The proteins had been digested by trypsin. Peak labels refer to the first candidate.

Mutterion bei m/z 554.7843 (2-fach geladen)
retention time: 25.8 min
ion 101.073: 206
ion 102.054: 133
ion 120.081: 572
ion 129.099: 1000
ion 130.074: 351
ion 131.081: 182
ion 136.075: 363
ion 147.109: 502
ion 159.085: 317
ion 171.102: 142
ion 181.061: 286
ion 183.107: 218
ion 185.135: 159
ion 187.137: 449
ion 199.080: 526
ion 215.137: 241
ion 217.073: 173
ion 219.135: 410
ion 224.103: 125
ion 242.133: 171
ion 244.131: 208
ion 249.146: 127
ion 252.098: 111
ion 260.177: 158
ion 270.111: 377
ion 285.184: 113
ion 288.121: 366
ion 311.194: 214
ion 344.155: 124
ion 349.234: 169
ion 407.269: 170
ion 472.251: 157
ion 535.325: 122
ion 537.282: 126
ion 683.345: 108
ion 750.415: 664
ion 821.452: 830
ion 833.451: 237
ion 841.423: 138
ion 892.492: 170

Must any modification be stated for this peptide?
Yes; acetylation on the N-terminus.

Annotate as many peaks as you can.
821.452 y7 | 750.415 y6 | 120.081 imm F | 270.111 b3-H2O | 288.121 b3 | 407.269 y3 | 892.492 y8 | 102.054 a1 | 344.155 int SQQ | 535.325 y4

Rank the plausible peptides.
[Acetyl]-SSAASQQFLK
Estimated confidence: 99%

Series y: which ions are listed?
y3, y4, y6, y7 and y8.

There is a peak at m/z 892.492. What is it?
m/z 892.492 is y8: the last 8 residues (AASQQFLK), charge 1+.

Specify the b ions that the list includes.
b3.

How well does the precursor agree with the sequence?
Calculated m/z 554.7853 implies an error of -1.8 ppm.